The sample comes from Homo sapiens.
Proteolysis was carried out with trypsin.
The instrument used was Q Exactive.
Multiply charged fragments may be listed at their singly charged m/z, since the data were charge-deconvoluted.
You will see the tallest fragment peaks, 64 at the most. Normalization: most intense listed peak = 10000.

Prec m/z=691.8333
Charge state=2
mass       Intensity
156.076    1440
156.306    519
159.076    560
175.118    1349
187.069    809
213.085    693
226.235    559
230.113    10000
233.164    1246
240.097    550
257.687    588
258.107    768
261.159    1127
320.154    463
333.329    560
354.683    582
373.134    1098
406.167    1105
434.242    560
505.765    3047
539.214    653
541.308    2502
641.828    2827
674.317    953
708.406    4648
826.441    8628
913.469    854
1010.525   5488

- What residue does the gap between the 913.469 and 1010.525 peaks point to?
  Observed 97.056, residue mass 97.053, matched to proline (P).

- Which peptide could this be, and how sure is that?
  #1 ADADPSPTSPPTAR | 0.99

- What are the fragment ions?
  m/z 175.118: y1
m/z 541.308: y5
m/z 826.441: y8
m/z 913.469: y9
m/z 1010.525: y10
m/z 505.765: y10^2
m/z 187.069: b2
m/z 258.107: b3
m/z 373.134: b4
m/z 240.097: b3-H2O
m/z 539.214: b6-H2O
m/z 159.076: a2
m/z 230.113: a3
m/z 213.085: int. DP

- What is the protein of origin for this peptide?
  Uridine-cytidine kinase-like 1 (UCKL1, Q9NWZ5), residues 8 to 21.

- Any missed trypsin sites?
  None were missed.

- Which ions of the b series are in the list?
  b2, b3 and b4.